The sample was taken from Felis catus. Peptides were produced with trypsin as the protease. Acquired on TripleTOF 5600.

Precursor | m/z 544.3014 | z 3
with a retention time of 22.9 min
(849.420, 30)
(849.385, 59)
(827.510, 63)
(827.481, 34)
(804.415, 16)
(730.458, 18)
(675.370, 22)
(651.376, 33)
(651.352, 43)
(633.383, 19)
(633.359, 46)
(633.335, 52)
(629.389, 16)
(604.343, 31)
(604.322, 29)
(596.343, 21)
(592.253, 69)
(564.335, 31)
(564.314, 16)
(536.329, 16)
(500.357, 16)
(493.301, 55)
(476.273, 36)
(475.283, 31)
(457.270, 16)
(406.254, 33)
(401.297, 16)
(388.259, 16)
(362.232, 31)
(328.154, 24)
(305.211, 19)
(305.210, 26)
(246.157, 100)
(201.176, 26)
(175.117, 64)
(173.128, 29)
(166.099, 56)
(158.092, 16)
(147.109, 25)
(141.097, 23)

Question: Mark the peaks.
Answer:
175.117	y1
500.357	y4
629.389	y5
730.458	y6
827.510	y7
362.232	b1
476.273	b2
604.343	b3
675.370	b4
804.415	b5
158.092	y1-NH3
305.211	whole tag

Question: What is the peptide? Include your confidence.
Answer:
  [+304.2054]-GNQAEPTEVIIR, 90%

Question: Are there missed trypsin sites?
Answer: No missed sites.

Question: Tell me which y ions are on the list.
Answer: y1, y4, y5, y6 and y7.

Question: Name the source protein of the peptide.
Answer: Ankyrin 3 (ANK3, A0ABI7YPN3), residues 2349 to 2360.